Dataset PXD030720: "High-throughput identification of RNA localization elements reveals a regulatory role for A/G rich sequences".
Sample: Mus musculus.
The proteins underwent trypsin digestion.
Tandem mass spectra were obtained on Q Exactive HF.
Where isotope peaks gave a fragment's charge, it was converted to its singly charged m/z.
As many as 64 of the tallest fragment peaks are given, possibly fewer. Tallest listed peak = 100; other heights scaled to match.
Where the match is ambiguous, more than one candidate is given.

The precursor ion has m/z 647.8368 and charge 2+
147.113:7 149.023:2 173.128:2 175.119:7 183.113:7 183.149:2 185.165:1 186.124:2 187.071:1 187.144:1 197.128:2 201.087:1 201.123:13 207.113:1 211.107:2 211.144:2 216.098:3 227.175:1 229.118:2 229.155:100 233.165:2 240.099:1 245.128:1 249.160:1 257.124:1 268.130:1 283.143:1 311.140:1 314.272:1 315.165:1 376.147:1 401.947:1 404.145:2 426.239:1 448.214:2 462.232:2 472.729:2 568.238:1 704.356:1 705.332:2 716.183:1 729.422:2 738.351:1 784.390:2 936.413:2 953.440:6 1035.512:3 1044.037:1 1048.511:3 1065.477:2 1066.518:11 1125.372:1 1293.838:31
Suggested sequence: GKEFEFSQLPL
Reliability: 99%
Modifications: none; Molecular formula: C61H91N13O18; Calculated monoisotopic mass: 1293.6605 Da; Matched intensity: 52%; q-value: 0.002; Protein: Signal recognition particle receptor subunit beta (Srprb, P47758); Residues: 227-237; Taxon: Mus musculus; Precursor neutral mass: 1293.659 Da; Order not shown by the fragments: G1-K2, E5-F6, S7-Q8, P10-L11
Matched peaks: {"b2": 186.124, "y2-H2O": 211.144, "internal SQ": 216.098, "y2": 229.155, "b3": 315.165, "b4": 462.232, "b6": 738.351, "b8-NH3": 936.413, "b8": 953.440, "b9-H2O": 1048.511, "b9": 1066.518}